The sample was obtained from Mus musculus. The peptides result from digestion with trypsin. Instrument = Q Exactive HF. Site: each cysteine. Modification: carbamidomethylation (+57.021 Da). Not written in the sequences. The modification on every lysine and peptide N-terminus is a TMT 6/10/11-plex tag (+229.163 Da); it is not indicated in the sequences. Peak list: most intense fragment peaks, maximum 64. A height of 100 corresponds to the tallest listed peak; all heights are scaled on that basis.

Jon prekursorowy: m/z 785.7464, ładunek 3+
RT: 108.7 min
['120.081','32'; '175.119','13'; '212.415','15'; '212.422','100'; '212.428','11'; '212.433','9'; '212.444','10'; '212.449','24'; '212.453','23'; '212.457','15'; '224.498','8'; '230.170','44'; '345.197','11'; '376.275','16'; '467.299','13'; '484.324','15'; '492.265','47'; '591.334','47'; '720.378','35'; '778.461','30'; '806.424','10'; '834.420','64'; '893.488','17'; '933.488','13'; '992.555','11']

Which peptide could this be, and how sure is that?
DFVENVTSGNAVDFFPVLR - 99%

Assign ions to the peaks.
175.119 = y1 | 484.324 = y4 | 778.461 = y6 | 893.488 = y7 | 992.555 = y8 | 345.197 = b1 | 492.265 = b2 | 591.334 = b3 | 720.378 = b4 | 834.420 = b5 | 933.488 = b6 | 467.299 = y4-17 | 806.424 = a5 | 120.081 = imm(F) | 230.170 = intact tag

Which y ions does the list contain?
y1, y4, y6, y7 and y8.